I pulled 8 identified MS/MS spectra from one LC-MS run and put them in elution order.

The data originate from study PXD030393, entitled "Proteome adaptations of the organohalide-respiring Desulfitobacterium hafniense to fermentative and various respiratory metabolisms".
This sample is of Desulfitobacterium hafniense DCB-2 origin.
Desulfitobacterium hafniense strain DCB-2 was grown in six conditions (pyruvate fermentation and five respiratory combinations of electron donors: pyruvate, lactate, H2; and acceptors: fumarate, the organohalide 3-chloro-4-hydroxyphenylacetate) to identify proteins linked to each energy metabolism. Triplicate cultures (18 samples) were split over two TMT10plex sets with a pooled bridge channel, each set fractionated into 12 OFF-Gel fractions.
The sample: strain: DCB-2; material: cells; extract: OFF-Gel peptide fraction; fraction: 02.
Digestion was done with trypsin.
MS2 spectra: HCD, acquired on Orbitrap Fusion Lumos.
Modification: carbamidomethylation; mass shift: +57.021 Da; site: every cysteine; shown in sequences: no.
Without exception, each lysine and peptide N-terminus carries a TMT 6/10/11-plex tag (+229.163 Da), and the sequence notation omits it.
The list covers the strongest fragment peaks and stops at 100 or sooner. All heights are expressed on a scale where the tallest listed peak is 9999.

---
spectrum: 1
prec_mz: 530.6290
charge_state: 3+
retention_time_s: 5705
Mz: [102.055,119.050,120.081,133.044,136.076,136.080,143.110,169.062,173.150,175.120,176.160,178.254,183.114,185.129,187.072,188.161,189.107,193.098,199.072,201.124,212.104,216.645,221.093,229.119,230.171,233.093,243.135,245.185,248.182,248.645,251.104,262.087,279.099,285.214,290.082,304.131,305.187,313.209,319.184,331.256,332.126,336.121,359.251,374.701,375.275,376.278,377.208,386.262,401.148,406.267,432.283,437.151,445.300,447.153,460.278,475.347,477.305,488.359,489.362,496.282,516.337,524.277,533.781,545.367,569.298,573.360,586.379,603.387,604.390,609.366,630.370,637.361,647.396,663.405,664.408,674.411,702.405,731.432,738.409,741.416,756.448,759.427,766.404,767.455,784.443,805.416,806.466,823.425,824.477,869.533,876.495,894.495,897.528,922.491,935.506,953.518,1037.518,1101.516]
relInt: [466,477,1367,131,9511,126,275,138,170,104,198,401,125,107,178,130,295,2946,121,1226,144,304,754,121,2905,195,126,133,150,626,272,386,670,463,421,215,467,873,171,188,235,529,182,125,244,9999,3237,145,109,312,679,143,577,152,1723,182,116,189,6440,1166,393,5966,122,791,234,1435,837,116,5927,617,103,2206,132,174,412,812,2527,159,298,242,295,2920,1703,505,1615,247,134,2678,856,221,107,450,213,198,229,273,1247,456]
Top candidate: M(ox)FLEGYDLK
Chance of being right: 99%
Assigned peaks:
immonium E: 102.055
immonium F: 120.081
immonium Y: 136.076
int(EG-H2O): 169.062
int(EG): 187.072
int(GY-CO): 193.098
int(DL-CO): 201.124
int(GY): 221.093
int(DL): 229.119
cleaved tag: 230.171
int(LE): 243.135
y2^2+: 245.185
int(YD-CO): 251.104
int(YD): 279.099
int(GYD): 336.121
y1-NH3: 359.251
y1: 376.278
b1: 377.208
b2-CH4SO: 460.278
y2: 489.362
a2: 496.282
b2: 524.277
b3-CH4SO: 573.360
y3-H2O: 586.379
y3: 604.390
a3: 609.366
b3: 637.361
b4-CH4SO: 702.405
a4: 738.409
b5-CH4SO: 759.427
b4: 766.404
y4: 767.455
b5-H2O: 805.416
y5-H2O: 806.466
b5: 823.425
y5: 824.477
b6-CH4SO: 922.491
y6-H2O: 935.506
y6: 953.518
b7-CH4SO: 1037.518
b7: 1101.516

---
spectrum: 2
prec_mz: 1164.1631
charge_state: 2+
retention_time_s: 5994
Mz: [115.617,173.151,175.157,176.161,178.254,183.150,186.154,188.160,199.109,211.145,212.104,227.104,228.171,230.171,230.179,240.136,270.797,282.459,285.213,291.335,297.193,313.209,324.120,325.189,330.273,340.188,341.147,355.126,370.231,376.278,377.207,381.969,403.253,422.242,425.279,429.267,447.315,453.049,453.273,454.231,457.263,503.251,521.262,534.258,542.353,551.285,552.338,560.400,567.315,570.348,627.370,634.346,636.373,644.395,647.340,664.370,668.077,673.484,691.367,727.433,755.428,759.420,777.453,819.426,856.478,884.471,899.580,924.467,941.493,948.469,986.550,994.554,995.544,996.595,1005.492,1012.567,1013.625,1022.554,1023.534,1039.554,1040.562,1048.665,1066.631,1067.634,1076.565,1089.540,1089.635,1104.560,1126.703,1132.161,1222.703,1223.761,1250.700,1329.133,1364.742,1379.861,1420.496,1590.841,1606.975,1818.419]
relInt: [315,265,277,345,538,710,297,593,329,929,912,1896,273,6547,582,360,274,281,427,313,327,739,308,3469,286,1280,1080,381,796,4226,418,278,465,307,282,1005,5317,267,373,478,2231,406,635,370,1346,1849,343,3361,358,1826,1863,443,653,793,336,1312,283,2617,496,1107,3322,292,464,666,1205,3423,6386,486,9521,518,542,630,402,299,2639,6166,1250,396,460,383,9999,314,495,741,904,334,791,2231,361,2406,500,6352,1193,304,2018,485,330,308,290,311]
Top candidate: M(ox)GSLGQEGVPLNPEIIAK
Chance of being right: 99%
Assigned peaks:
cleaved tag: 230.171
int(PLN): 325.189
int(PEI): 340.188
int(NPE): 341.147
b2-CH4SO: 370.231
y1: 376.278
b1: 377.207
int(PLNP): 422.242
y2: 447.315
int(PEII): 453.273
int(LNPE): 454.231
b3-CH4SO: 457.263
b3-H2O: 503.251
b3: 521.262
int(PLNPE): 551.285
y3: 560.400
b4-CH4SO: 570.348
b5-CH4SO: 627.370
b4: 634.346
int(PLNPEI): 664.370
y4: 673.484
b5: 691.367
b6-CH4SO: 755.428
b6: 819.426
b7-CH4SO: 884.471
y6: 899.580
b8-CH4SO: 941.493
b7: 948.469
y7-NH3: 996.595
b8: 1005.492
y7: 1013.625
b9-CH4SO: 1040.562
a9: 1076.565
b9: 1104.560
y8: 1126.703
prec-CH4SO^2+: 1132.161
y9: 1223.761
b11-CH4SO: 1250.700
b12-CH4SO: 1364.742
y11: 1379.861
b14-CH4SO: 1590.841

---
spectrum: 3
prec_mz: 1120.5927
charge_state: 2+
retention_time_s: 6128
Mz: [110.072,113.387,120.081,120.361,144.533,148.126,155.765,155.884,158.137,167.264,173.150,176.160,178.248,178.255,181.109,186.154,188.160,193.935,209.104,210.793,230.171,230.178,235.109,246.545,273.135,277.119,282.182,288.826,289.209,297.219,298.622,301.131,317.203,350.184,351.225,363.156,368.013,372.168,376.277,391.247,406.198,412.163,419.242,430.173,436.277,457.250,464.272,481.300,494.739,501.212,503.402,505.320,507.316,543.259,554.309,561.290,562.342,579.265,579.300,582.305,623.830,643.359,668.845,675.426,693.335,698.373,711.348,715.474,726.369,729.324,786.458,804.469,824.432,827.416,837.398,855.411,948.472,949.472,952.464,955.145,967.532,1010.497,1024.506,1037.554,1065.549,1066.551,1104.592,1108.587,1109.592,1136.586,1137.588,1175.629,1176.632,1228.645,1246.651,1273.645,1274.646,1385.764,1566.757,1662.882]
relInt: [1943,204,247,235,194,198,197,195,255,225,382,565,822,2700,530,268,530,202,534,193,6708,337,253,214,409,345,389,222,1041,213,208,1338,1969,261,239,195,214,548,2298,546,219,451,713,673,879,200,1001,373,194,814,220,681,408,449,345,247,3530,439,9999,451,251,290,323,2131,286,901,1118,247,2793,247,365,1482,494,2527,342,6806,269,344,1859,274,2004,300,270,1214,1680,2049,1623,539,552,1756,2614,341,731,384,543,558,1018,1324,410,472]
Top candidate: SFDFEPLAHYEIGEK
Chance of being right: 99%
Assigned peaks:
immonium H: 110.072
immonium F: 120.081
int(AH-CO): 181.109
int(AH): 209.104
cleaved tag: 230.171
int(HY-CO): 273.135
int(FE): 277.119
int(PLA): 282.182
a1: 289.209
int(HY): 301.131
b1: 317.203
int(AHY): 372.168
y1: 376.277
int(YEI): 406.198
int(HYE-H2O): 412.163
int(PLAH): 419.242
int(HYE): 430.173
a2: 436.277
b2: 464.272
int(AHYE): 501.212
y2: 505.320
int(HYEI): 543.259
b3-H2O: 561.290
y3: 562.342
b3: 579.300
int(PLAHY): 582.305
y4: 675.426
a4: 698.373
int(PLAHYE): 711.348
b4: 726.369
y5-H2O: 786.458
y5: 804.469
a5: 827.416
b5-H2O: 837.398
b5: 855.411
b6: 952.464
y6: 967.532
a7: 1037.554
b7: 1065.549
b7 isotope: 1066.551
y7: 1104.592
a8: 1108.587
a8 isotope: 1109.592
b8: 1136.586
y8: 1175.629
b9: 1273.645
y10: 1385.764

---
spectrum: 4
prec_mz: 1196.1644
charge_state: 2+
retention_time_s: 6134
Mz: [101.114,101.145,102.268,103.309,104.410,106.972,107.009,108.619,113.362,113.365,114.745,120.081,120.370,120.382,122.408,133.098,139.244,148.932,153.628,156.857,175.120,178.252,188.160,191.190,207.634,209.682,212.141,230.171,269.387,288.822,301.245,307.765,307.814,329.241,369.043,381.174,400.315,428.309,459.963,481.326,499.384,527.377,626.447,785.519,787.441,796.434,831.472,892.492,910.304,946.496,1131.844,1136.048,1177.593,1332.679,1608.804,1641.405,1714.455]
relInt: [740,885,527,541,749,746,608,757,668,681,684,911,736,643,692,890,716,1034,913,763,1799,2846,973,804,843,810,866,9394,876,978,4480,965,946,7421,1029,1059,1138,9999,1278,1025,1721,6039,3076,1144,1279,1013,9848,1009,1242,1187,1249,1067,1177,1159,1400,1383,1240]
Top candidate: VVVVTGFQGVTEDGQVTTLGR
Chance of being right: 90%
Assigned peaks:
immonium F: 120.081
y1: 175.120
cleaved tag: 230.171
a1: 301.245
b1: 329.241
a2: 400.315
b2: 428.309
a3: 499.384
b3: 527.377
b4: 626.447
y8: 831.472
y9: 946.496
y13: 1332.679

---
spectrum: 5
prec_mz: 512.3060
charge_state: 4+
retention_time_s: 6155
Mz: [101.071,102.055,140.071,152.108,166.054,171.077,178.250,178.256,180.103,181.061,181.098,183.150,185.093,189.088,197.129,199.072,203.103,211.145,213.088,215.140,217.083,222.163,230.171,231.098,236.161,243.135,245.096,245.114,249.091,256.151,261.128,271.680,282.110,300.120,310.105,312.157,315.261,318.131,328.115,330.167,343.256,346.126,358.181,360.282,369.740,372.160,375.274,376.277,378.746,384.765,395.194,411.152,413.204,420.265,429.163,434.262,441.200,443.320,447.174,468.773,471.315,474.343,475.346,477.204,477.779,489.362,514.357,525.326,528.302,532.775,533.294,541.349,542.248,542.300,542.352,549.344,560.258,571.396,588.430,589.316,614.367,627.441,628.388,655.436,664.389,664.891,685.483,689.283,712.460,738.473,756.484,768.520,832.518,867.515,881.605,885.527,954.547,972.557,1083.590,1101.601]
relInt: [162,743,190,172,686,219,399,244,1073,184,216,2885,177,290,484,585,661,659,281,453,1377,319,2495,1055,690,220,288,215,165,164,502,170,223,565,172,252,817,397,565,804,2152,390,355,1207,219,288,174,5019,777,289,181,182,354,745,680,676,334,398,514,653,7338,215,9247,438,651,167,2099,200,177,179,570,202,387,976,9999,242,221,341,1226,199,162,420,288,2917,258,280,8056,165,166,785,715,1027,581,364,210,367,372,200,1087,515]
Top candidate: IQALTESEIM(ox)PIVK
Chance of being right: 99%
Assigned peaks:
immonium Q: 101.071
immonium E: 102.055
int(PI-CO): 183.150
int(ES-CO): 189.088
int(LT-H2O): 197.129
int(ES-H2O): 199.072
int(TE-CO): 203.103
int(PI): 211.145
int(TE-H2O): 213.088
int(LT): 215.140
int(ES): 217.083
cleaved tag: 230.171
int(TE): 231.098
int(EI): 243.135
int(M(ox)P): 245.096
int(IM(ox)): 261.128
int(TES-H2O): 300.120
int(SEI-H2O): 312.157
a1: 315.261
int(TES): 318.131
int(ESE-H2O): 328.115
int(SEI): 330.167
b1: 343.256
int(ESE): 346.126
int(IM(ox)P): 358.181
y1: 376.277
a2: 443.320
int(TESE): 447.174
b2: 471.315
y2: 475.346
int(SEIM(ox)): 477.204
a3: 514.357
b3-NH3: 525.326
b3: 542.352
y3: 588.430
a4: 627.441
b4: 655.436
y4: 685.483
b5-H2O: 738.473
b5: 756.484
y5-CH4SO: 768.520
y5: 832.518
b6-H2O: 867.515
y6-CH4SO: 881.605
b6: 885.527
b7-H2O: 954.547
b7: 972.557
b8-H2O: 1083.590
b8: 1101.601

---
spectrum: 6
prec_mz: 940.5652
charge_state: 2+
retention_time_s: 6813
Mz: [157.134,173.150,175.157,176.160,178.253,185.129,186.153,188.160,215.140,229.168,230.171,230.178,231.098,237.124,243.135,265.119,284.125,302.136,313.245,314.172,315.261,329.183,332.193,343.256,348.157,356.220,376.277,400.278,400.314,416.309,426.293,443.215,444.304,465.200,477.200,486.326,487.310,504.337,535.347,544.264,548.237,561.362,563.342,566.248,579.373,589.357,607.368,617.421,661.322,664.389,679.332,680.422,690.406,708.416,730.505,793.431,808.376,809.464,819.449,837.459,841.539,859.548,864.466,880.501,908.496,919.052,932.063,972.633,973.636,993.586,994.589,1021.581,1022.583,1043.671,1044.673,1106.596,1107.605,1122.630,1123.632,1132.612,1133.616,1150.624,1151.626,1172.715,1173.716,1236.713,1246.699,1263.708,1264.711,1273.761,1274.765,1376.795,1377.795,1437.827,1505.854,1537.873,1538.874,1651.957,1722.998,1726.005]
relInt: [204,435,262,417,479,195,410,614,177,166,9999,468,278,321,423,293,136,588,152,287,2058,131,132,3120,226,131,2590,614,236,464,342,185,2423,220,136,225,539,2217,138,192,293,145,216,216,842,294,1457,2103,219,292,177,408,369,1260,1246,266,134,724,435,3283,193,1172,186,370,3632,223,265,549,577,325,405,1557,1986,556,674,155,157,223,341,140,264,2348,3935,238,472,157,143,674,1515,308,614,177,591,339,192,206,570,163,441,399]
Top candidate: LTYTEAIEILQK
Chance of being right: 99%
Assigned peaks:
int(AI-CO): 157.134
int(AI): 185.129
int(IE-CO): 215.140
cleaved tag: 230.171
int(TE): 231.098
int(TY-CO): 237.124
int(IE): 243.135
int(TY): 265.119
int(TEA-H2O): 284.125
int(TEA): 302.136
int(EAI): 314.172
a1: 315.261
b1: 343.256
int(IEI): 356.220
y1: 376.277
a2: 416.309
b2-H2O: 426.293
int(EAIE): 443.215
b2: 444.304
int(YTEA): 465.200
y2-H2O: 486.326
y2-NH3: 487.310
y2: 504.337
a3: 579.373
b3-H2O: 589.357
b3: 607.368
y3: 617.421
a4: 680.422
b4-H2O: 690.406
b4: 708.416
y4: 730.505
a5: 809.464
b5-H2O: 819.449
b5: 837.459
y5-H2O: 841.539
y5: 859.548
a6: 880.501
b6: 908.496
y6: 972.633
y6 isotope: 973.636
a7: 993.586
a7 isotope: 994.589
b7: 1021.581
b7 isotope: 1022.583
y7: 1043.671
y7 isotope: 1044.673
a8: 1122.630
b8-H2O: 1132.612
b8: 1150.624
y8: 1172.715
b9: 1263.708
y9: 1273.761
b10: 1376.795
y11: 1537.873

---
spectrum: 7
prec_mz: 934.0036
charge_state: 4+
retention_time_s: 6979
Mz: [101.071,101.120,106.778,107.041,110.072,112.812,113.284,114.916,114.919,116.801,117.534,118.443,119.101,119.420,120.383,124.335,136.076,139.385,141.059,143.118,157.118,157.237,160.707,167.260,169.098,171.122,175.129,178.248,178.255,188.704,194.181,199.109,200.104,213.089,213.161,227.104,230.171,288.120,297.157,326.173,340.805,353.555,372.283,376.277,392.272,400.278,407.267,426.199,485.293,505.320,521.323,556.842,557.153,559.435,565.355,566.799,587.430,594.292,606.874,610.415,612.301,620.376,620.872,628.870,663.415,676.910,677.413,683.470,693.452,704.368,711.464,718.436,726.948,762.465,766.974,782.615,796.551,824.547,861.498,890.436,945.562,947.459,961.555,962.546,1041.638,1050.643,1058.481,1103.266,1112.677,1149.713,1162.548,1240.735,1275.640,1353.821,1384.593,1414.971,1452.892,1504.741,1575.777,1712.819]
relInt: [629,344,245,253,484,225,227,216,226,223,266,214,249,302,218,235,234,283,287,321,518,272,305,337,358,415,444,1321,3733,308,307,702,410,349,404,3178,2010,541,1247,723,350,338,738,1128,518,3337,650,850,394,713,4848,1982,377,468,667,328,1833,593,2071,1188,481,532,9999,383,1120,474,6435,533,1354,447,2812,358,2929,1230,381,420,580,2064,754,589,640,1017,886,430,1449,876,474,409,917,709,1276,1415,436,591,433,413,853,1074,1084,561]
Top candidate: GIPITLPEVPAQESVIFHAGTALSQGGELQSSGGR
Chance of being right: 90%
Assigned peaks:
immonium Q: 101.071
immonium H: 110.072
cleaved tag: 230.171
int(PAQ): 297.157
int(PEV): 326.173
a2: 372.283
b2: 400.278
int(PAQE): 426.199
b4: 610.415
int(PAQESV): 612.301
a5: 683.470
b5-H2O: 693.452
y7: 704.368
b5: 711.464
a6: 796.551
b6: 824.547
y9: 890.436
y10: 947.459
b8: 1050.643
y11-NH3: 1058.481
b9: 1149.713
y12: 1162.548
y13: 1275.640
y16: 1504.741
y17: 1575.777

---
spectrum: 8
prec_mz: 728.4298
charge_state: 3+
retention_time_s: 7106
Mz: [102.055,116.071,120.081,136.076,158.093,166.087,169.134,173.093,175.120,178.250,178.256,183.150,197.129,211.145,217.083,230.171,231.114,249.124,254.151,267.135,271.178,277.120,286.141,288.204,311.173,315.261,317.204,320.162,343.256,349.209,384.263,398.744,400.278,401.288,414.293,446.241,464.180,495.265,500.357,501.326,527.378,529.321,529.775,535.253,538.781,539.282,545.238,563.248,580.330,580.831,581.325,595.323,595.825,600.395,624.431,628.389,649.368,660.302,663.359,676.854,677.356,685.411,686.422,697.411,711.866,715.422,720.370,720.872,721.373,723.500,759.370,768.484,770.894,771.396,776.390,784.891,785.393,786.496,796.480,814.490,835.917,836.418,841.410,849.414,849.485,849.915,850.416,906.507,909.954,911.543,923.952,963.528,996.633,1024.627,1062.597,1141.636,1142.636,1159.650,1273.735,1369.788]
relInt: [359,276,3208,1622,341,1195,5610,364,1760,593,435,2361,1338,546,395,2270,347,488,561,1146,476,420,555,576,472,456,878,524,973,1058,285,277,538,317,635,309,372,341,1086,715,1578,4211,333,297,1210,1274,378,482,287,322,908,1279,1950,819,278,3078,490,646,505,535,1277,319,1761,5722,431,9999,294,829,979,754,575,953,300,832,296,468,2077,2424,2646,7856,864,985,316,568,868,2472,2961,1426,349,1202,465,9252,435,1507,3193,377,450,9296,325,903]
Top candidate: IGEVSVPIPVGGYGEVILR
Chance of being right: 99%
Assigned peaks:
immonium E: 102.055
immonium Y: 136.076
y1-NH3: 158.093
int(VP-CO): 169.134
y1: 175.120
int(PI-CO): 183.150
int(VP): 197.129
int(PI): 211.145
cleaved tag: 230.171
int(PVG): 254.151
y2-NH3: 271.178
int(GEV): 286.141
y2: 288.204
int(PVGG): 311.173
a1: 315.261
b1: 343.256
y3-NH3: 384.263
b2: 400.278
y3: 401.288
y4: 500.357
a3: 501.326
b3: 529.321
y11^2+: 580.330
y11^2+ isotope: 580.831
a4: 600.395
b4: 628.389
y6: 686.422
b5-H2O: 697.411
b5: 715.422
a6: 786.496
b6-H2O: 796.480
b6: 814.490
y7: 849.485
y8: 906.507
b7: 911.543
y9: 963.528
a8: 996.633
b8: 1024.627
y10: 1062.597
y11-H2O: 1141.636
y11-H2O isotope: 1142.636
y11: 1159.650
y13: 1369.788